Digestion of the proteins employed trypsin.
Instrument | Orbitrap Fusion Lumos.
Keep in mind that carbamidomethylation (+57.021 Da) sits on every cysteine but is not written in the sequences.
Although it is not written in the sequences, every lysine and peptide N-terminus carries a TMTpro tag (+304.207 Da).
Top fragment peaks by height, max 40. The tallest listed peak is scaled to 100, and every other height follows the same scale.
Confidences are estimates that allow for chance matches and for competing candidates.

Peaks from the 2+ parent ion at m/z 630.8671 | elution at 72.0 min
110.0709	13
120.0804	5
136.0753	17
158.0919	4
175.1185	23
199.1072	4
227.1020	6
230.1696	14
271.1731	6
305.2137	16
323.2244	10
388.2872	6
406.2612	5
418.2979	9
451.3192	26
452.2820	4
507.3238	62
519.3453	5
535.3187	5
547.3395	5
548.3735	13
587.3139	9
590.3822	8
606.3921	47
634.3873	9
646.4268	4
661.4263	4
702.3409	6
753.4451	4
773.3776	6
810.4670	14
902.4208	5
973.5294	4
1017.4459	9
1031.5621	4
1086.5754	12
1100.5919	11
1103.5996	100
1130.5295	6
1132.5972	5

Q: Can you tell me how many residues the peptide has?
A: 8 residues.

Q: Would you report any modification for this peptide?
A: Nope.

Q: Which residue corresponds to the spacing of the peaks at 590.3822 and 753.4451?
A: Delta = 163.0629; match: tyrosine (Y) (residue mass 163.0633).

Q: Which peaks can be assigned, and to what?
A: 175.1185: y1 | 136.0753: imm(Y) | 305.2137: tag ion | 810.4670: b5 | 590.3822: b3 | 271.1731: y2-NH3 | 406.2612: b1 | 519.3453: b2 | 158.0919: y1-NH3 | 753.4451: b4 | 973.5294: b6

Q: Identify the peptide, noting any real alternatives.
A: TIAYGYIR - very strong, 99%

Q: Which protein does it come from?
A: Sarcosine dehydrogenase, mitochondrial (Sardh, Q99LB7), residues 865 to 872.

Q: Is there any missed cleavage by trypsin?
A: Count: 0.

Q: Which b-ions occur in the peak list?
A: b1, b2, b3, b4, b5 and b6.